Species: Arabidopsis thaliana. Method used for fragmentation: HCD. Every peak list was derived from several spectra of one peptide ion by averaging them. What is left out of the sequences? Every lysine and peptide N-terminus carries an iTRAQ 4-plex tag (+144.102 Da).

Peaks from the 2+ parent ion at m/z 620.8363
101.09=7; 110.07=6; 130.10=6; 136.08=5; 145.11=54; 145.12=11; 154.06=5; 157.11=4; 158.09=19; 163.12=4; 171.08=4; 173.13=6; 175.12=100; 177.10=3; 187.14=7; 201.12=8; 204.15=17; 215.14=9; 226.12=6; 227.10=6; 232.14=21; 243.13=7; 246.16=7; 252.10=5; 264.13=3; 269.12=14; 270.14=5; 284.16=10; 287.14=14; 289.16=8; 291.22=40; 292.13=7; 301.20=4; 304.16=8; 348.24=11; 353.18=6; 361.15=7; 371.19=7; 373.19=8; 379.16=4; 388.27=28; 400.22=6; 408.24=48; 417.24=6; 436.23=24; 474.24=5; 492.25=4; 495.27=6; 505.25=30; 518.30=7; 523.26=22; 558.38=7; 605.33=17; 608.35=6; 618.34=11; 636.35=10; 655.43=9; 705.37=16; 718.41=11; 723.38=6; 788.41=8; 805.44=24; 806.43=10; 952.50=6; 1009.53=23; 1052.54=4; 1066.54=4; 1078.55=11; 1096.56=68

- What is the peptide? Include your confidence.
  SGFSLSTIER, 0.99

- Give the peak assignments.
  cleaved tag	145.11
y1-H2O	157.11
y1-NH3	158.09
int. SL-CO	173.13
y1	175.12
int. TI-CO	187.14
int. SL	201.12
a1	204.15
int. TI	215.14
b1	232.14
int. IE	243.13
y2-NH3	287.14
b2	289.16
int. GFS	292.13
y2	304.16
y3-NH3	400.22
a3	408.24
y3	417.24
b3	436.23
a4	495.27
y4	518.30
b4	523.26
y5	605.33
a5	608.35
b5-H2O	618.34
b5	636.35
b6-H2O	705.37
y6	718.41
b6	723.38
y7	805.44
y7 isotope	806.43
y8	952.50
y9	1009.53

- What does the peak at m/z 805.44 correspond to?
  The identity of the m/z 805.44 peak is y7: the last 7 residues (SLSTIER), charge 1+.

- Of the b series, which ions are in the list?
  b1, b2, b3, b4, b5 and b6.